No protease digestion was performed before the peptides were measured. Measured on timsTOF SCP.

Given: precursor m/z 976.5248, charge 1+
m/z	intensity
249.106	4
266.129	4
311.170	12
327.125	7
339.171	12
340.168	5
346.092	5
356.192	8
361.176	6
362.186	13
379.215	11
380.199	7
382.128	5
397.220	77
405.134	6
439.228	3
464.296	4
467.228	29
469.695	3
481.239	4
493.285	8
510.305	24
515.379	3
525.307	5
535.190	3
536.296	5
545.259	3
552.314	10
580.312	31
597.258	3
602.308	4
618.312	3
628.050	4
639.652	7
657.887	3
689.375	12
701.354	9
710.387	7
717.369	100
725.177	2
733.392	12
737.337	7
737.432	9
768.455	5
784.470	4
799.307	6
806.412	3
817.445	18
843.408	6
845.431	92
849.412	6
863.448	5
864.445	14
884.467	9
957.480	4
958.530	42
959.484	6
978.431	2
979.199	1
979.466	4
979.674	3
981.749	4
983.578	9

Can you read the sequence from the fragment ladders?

The neutral mass calculated from the precursor m/z 976.5248 and charge 1+ is 975.518 Da.

y-ion ladder, read starting at the C-terminus, from H2O plus a proton (19.018):
y? 397.220: +378.202 = a gap of unknown composition
y? 510.305: +113.085 = L/I
y? 737.432: +227.127 = a gap consistent with A + R, or L/I + N, or Q + V
MH+ exceeds the last y ion by 239.09, corresponding to a gap of unknown composition

Take a proton (1.007) as the start and read the b series from the N-terminus:
b? 339.171: +338.164 = a gap of unknown composition
b? 467.228: +128.057 = Q
b? 580.312: +113.084 = L/I
b? 717.369: +137.057 = H
b? 845.431: +128.062 = Q
Delta (MH+ - H2O - last b): 113.08 = L/I

Between the cleavages of b 339.171 and y 737.432, by the precursor mass: 99.07 = V

So far the sequence reads (239.09 Da)VQLHQL, with masses in place of the unread parts. Mass does not tell L from I, so L stands for either.

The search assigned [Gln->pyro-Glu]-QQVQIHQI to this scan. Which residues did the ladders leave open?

The gap of 239.09 is [Gln->pyro-Glu]-QQ, calculated 239.091.
Calculated mass 975.514 Da; observed 975.518 Da.

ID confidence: 99%
Labelled peaks: 266.129 is int. HQ | 311.170 is a3 | 339.171 is b3 | 340.168 is b3 isotope | 356.192 is int. QVQ | 379.215 is y3-H2O | 397.220 is y3 | 439.228 is a4 | 467.228 is b4 | 493.285 is y4-NH3 | 510.305 is y4 | 552.314 is a5 | 580.312 is b5 | 689.375 is a6 | 717.369 is b6 | 737.432 is y6 | 817.445 is a7 | 845.431 is b7 | 959.484 is precursor-NH3